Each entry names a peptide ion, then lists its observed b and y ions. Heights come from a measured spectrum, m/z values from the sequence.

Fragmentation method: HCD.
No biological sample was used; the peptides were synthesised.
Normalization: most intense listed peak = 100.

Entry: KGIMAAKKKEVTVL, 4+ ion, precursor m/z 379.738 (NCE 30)
[
	132.102[100] "y1"
	186.124[4] "b2"
	231.170[1] "y2"
	299.208[12] "b3"
	395.578[2] "b11³⁺"
	414.760[1] "b8²⁺"
	429.260[21] "b12³⁺"
	430.248[9] "b4"
	462.283[12] "b13³⁺"
	463.283[1] "y13³⁺"
	478.807[3] "b9²⁺"
	501.285[9] "b5"
	543.329[6] "b10²⁺"
	572.323[8] "b6"
	592.863[32] "b11²⁺"
	643.387[34] "b12²⁺"
	700.417[3] "b7"
	828.512[2] "b8"
	956.607[2] "b9"
]

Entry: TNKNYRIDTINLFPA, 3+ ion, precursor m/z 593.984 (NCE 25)
[
	187.108[100] "y2"
	216.098[2] "b2"
	334.176[3] "y3"
	553.783[1] "b9²⁺"
	610.325[3] "b10²⁺"
	667.347[30] "b11²⁺"
	718.880[1] "y12²⁺"
	723.889[42] "b12²⁺"
	797.423[28] "b13²⁺"
]

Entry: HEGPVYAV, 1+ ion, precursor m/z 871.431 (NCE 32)
[
	189.123[4] "y2"
	267.109[100] "b2"
	324.130[31] "b3"
	352.187[27] "y3"
	520.251[56] "b5"
	548.308[15] "y5"
	605.329[16] "y6"
	683.315[50] "b6"
	754.352[42] "b7"
]

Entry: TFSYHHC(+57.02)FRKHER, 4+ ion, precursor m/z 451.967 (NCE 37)
[
	175.119[29] "y1"
	249.123[4] "b2"
	304.162[4] "y2"
	390.530[11] "y8³⁺"
	436.216[41] "y9³⁺"
	436.746[6] "y6²⁺"
	441.220[6] "y3"
	490.570[2] "y10³⁺"
	516.761[35] "y7²⁺"
	519.581[11] "y11³⁺"
	568.604[2] "y12³⁺"
	569.315[8] "y4"
	585.291[100] "y8²⁺"
	653.820[42] "y9²⁺"
	735.352[8] "y10²⁺"
	778.868[7] "y11²⁺"
]

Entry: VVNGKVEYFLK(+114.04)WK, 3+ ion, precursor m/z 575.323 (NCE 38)
[
	147.113[42] "y1"
	199.144[26] "b2"
	288.169[9] "y3²⁺"
	333.192[58] "y2"
	370.208[7] "b4"
	498.303[12] "b5"
	575.330[100] "y3"
	597.372[3] "b6"
	688.414[52] "y4"
	706.390[6] "y10²⁺"
	726.414[6] "b7"
	763.412[3] "y11²⁺"
	835.482[35] "y5"
	889.478[6] "b8"
	998.546[40] "y6"
	1127.588[27] "y7"
	1226.657[23] "y8"
]

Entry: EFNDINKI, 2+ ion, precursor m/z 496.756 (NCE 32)
[
	132.102[52] "y1"
	260.197[89] "y2"
	277.118[23] "b2"
	374.240[100] "y3"
	487.324[37] "y4"
	602.351[46] "y5"
	716.394[82] "y6"
]

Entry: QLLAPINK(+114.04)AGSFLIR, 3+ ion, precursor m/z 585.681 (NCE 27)
[
	175.119[5] "y1"
	242.150[9] "b2"
	288.203[3] "y2"
	355.234[6] "b3"
	401.287[4] "y3"
	426.271[4] "b4"
	503.296[9] "y8²⁺"
	523.324[3] "b5"
	548.355[5] "y4"
	560.317[12] "y9²⁺"
	560.827[6] "b10²⁺"
	616.859[2] "y10²⁺"
	635.388[6] "y5"
	636.408[2] "b6"
	665.385[100] "y11²⁺"
	692.409[47] "y6"
	700.904[28] "y12²⁺"
	750.451[2] "b7"
	757.446[13] "y13²⁺"
	763.446[26] "y7"
	813.988[1] "y14²⁺"
	1005.584[3] "y8"
	1119.627[4] "y9"
	1120.647[2] "b10"
]

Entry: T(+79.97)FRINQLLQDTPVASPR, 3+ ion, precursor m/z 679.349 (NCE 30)
[
	175.119[2] "y1"
	272.172[4] "y2"
	313.685[27] "y6²⁺"
	359.204[8] "y3"
	364.208[5] "y7²⁺"
	420.692[11] "b6²⁺"
	430.241[15] "y4"
	477.234[11] "b7²⁺"
	485.191[2] "b3"
	529.309[9] "y5"
	533.776[2] "b8²⁺"
	542.293[2] "y10²⁺"
	626.362[100] "y6"
	712.318[3] "b5"
	727.410[25] "y7"
	840.376[25] "b6"
	842.437[41] "y8"
	953.460[37] "b7"
	970.495[49] "y9"
	1066.545[15] "b8"
	1083.579[11] "y10"
	1194.603[3] "b9"
	1196.663[3] "y11"
	1410.678[4] "b11"
]

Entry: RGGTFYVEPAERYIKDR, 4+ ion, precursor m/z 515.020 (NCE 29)
[
	175.119[7] "y1"
	341.669[2] "b6²⁺"
	372.199[5] "b4"
	383.212[14] "y9³⁺"
	391.203[2] "b7²⁺"
	425.748[2] "y6²⁺"
	490.270[1] "y7²⁺"
	519.267[27] "b5"
	525.788[5] "y8²⁺"
	574.315[100] "y9²⁺"
	638.836[37] "y10²⁺"
	682.331[35] "b6"
	688.370[26] "y11²⁺"
	769.902[5] "y12²⁺"
	781.399[13] "b7"
	910.442[4] "b8"
]

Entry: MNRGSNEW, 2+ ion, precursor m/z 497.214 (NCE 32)
[
	205.097[48] "y1"
	246.091[2] "b2"
	330.648[3] "b6²⁺"
	395.169[5] "b7²⁺"
	402.192[11] "b3"
	448.183[4] "y3"
	459.213[3] "b4"
	546.245[12] "b5"
	660.288[66] "b6"
	748.337[5] "y6"
	789.331[100] "b7"
	862.380[14] "y7"
]

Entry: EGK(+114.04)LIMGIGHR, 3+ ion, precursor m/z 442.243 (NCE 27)
[
	156.593[1] "y2²⁺"
	175.119[11] "y1"
	185.103[5] "y3²⁺"
	241.645[5] "y4²⁺"
	270.156[13] "y5²⁺"
	312.178[7] "y2"
	335.676[16] "y6²⁺"
	369.199[62] "y3"
	392.218[3] "y7²⁺"
	429.209[4] "b3"
	448.760[3] "y8²⁺"
	482.283[15] "y4"
	507.276[4] "b9²⁺"
	539.305[100] "y5"
	542.293[7] "b4"
	598.340[2] "y10²⁺"
	655.377[9] "b5"
	670.345[53] "y6"
	783.429[4] "y7"
	786.418[5] "b6"
	843.439[7] "b7"
	896.513[2] "y8"
]

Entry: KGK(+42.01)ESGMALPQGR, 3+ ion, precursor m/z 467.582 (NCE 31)
[
	175.119[4] "y1"
	229.130[25] "y4²⁺"
	232.140[3] "y2"
	360.199[7] "y3"
	457.252[100] "y4"
	485.272[2] "b4"
	570.336[8] "y5"
	629.325[17] "b6"
	641.373[11] "y6"
	760.366[25] "b7"
	831.403[40] "b8"
	944.487[3] "b9"
]

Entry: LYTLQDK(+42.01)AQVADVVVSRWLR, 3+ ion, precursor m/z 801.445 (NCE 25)
[
	175.119[4] "y1"
	277.155[45] "b2"
	378.202[45] "b3"
	474.282[10] "y3"
	491.286[6] "b4"
	507.814[6] "y8²⁺"
	600.846[5] "y10²⁺"
	650.380[6] "y11²⁺"
	714.410[21] "y12²⁺"
	749.928[32] "y13²⁺"
	834.981[31] "y14²⁺"
	892.494[73] "y15²⁺"
	956.524[100] "y16²⁺"
	1013.066[31] "y17²⁺"
	1063.589[52] "y18²⁺"
]

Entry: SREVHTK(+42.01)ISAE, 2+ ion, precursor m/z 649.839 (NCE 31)
[
	148.060[6] "y1"
	219.098[5] "y2"
	306.130[4] "y3"
	419.214[6] "y4"
	440.735[100] "b7²⁺"
	472.251[12] "b4"
	497.277[55] "b8²⁺"
	540.793[37] "b9²⁺"
	576.312[12] "b10²⁺"
	609.310[26] "b5"
	710.358[7] "b6"
	827.426[5] "y7"
	880.464[17] "b7"
	993.548[14] "b8"
	1080.580[5] "b9"
]